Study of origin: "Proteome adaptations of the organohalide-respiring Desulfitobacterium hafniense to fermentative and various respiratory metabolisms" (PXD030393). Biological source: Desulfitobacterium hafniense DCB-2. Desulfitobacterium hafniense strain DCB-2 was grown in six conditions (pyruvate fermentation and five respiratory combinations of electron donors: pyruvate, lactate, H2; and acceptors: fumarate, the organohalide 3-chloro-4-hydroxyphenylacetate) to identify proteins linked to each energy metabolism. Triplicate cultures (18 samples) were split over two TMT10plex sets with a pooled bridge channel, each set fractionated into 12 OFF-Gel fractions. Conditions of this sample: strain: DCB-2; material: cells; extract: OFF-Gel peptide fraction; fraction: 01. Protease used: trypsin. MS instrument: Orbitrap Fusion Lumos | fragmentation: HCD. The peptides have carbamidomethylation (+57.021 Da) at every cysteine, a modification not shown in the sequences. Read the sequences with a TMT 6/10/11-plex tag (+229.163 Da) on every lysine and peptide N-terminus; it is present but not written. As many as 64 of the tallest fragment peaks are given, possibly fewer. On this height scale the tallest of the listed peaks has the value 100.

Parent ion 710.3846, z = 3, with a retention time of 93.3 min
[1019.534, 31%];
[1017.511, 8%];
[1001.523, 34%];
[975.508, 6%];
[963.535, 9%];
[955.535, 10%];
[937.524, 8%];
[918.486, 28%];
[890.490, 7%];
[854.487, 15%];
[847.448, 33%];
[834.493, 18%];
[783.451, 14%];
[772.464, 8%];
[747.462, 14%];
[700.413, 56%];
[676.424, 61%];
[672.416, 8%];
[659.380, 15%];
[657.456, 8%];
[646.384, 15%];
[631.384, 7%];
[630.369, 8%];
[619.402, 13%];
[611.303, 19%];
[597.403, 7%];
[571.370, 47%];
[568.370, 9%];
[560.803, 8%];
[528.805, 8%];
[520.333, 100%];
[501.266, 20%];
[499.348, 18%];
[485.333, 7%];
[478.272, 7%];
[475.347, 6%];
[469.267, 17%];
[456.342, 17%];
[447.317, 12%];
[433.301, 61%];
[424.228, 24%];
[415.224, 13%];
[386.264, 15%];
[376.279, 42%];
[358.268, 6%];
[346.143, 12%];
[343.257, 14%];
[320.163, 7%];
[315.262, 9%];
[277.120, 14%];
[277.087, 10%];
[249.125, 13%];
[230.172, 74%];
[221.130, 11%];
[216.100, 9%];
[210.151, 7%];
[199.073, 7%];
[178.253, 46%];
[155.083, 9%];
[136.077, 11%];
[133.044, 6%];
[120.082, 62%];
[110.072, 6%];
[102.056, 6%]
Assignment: ILN(+0.98)EM(+15.99)ATFESAGVSGK (99%)
PTMs: deamidation on N3 and oxidation on M5
Molecular formula: C87[13C]8H155N19[15N]2O31S
Theoretical neutral mass: 2128.1128 Da
Precursor mass error: +9.0 ppm
Matched intensity: 69%
Cleavages seen: 15 of 15
Taxon: Desulfitobacterium hafniense
Observed mass: 2128.132 Da
Residues whose order the peaks leave open: none
Matched peaks:
[1019.534, 31%] (b7);
[1017.511, 8%] (unknown);
[1001.523, 34%] (b7-H2O);
[975.508, 6%] (unknown);
[963.535, 9%] (y8);
[955.535, 10%] (b7-CH4SO);
[937.524, 8%] (unknown);
[918.486, 28%] (b6);
[890.490, 7%] (a6);
[854.487, 15%] (b6-CH4SO);
[847.448, 33%] (b5);
[834.493, 18%] (y7);
[783.451, 14%] (b5-CH4SO);
[772.464, 8%] (unknown);
[747.462, 14%] (y6);
[700.413, 56%] (b4);
[676.424, 61%] (y5);
[672.416, 8%] (a4);
[659.380, 15%] (unknown);
[657.456, 8%] (unknown);
[646.384, 15%] (unknown);
[631.384, 7%] (unknown);
[630.369, 8%] (unknown);
[619.402, 13%] (y4);
[611.303, 19%] (unknown);
[597.403, 7%] (unknown);
[571.370, 47%] (b3);
[568.370, 9%] (unknown);
[560.803, 8%] (unknown);
[528.805, 8%] (unknown);
[520.333, 100%] (y3);
[501.266, 20%] (unknown);
[499.348, 18%] (unknown);
[485.333, 7%] (unknown);
[478.272, 7%] (unknown);
[475.347, 6%] (unknown);
[469.267, 17%] (unknown);
[456.342, 17%] (b2);
[447.317, 12%] (unknown);
[433.301, 61%] (y2);
[424.228, 24%] (unknown);
[415.224, 13%] (unknown);
[386.264, 15%] (unknown);
[376.279, 42%] (y1);
[358.268, 6%] (y1-H2O);
[346.143, 12%] (unknown);
[343.257, 14%] (b1);
[320.163, 7%] (internal ATF);
[315.262, 9%] (a1);
[277.120, 14%] (internal FE);
[277.087, 10%] (internal EM(+15.99));
[249.125, 13%] (internal TF);
[230.172, 74%] (cleaved tag);
[221.130, 11%] (internal TF-CO);
[216.100, 9%] (internal SAG);
[210.151, 7%] (unknown);
[199.073, 7%] (unknown);
[178.253, 46%] (unknown);
[155.083, 9%] (unknown);
[136.077, 11%] (unknown);
[133.044, 6%] (unknown);
[120.082, 62%] (Imm-F);
[110.072, 6%] (unknown);
[102.056, 6%] (Imm-E)